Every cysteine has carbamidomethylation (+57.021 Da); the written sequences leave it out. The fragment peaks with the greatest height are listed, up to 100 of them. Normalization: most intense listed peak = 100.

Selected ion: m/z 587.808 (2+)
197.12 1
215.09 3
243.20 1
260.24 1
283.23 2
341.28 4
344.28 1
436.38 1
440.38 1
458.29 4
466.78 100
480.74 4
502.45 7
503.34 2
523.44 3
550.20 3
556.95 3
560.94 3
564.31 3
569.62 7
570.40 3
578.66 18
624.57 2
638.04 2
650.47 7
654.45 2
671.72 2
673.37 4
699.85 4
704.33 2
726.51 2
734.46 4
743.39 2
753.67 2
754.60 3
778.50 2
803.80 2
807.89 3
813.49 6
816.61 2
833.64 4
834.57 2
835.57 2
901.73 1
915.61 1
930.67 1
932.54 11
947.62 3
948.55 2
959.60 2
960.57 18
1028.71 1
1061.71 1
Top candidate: ELPGQFQDLK
Assignment confidence: secure, 99%
Molecular formula: C53H83N13O17
Matched intensity: 51%
Cleavages seen: 3 of 9
Protein match: Septation ring formation regulator EzrA (ezrA, A6QHQ1)
Position in protein: 227-236
Species: Staphylococcus aureus
Precursor neutral mass: 1173.601 Da
Order not fixed by the main ion series: P3-Q5, F6-K10
Assigned peaks: 650.47 y5, 932.54 y8, 466.78 y8^2, 523.44 y9^2, 215.09 a2, 578.66 precursor-H2O^2

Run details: Sample: Staphylococcus aureus subsp. aureus str. Newman. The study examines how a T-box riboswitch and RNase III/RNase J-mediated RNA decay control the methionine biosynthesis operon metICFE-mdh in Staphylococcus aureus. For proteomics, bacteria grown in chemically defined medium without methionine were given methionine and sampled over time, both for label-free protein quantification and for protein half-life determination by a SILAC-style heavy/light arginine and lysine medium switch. Sample details: strain: Newman; material: cells; medium: chemically defined medium without methionine; treatment: methionine addition after methionine deprivation; dose: 10 mM methionine. The sample was digested using trypsin. Fragment m/z values are accurate only to about 0.5.